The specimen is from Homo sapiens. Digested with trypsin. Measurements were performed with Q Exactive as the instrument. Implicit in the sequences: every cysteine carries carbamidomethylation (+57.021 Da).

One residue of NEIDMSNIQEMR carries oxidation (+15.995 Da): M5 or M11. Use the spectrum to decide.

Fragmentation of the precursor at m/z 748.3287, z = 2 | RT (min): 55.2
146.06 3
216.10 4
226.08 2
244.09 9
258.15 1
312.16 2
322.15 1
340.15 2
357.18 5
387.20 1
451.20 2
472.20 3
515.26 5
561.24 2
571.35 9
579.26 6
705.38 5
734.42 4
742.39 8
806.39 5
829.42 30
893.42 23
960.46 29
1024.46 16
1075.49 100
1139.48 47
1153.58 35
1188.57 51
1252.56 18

The ions y4 at 579.26, y6 at 806.39 and y7 at 893.42 fit M11 and not M5. The modification is assigned to M11: NEIDMSNIQEM[+15.9949]R.

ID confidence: 99%
Explained peaks: 1075.49 y9-CH4SO, 1188.57 y10-CH4SO, 1139.48 y9, 829.42 y7-CH4SO, 960.46 y8-CH4SO, 893.42 y7, 1252.56 y10, 1024.46 y8, 244.09 b2, 742.39 y6-CH4SO, 579.26 y4, 806.39 y6, 515.26 y4-CH4SO, 357.18 b3, 216.10 a2, 472.20 b4, 226.08 b2-H2O, 451.20 y3, 340.15 b3-NH3, 322.15 y2, 387.20 y3-CH4SO